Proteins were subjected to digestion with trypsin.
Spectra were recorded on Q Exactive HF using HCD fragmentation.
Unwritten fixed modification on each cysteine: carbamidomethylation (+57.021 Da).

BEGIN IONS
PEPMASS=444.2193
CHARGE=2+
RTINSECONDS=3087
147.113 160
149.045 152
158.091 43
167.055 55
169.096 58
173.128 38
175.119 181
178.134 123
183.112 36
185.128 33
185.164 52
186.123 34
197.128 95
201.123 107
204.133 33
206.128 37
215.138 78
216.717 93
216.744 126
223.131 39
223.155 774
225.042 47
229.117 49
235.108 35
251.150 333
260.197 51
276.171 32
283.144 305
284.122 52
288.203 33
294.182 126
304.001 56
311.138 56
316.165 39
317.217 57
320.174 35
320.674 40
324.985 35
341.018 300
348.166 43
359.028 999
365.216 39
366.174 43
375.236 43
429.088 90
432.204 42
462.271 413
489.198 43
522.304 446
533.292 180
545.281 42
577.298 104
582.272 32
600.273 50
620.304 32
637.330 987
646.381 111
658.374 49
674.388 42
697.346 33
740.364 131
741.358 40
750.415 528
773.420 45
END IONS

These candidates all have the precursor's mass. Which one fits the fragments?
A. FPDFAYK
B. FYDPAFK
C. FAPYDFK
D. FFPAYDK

B, that is, FYDPAFK.

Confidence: high, 99%
Interpreted peaks:
m/z 147.11: y1
m/z 276.17: y2-18
m/z 283.14: a2
m/z 294.18: y2
m/z 311.14: b2
m/z 365.22: y3
m/z 462.27: y4
m/z 577.30: y5
m/z 740.36: y6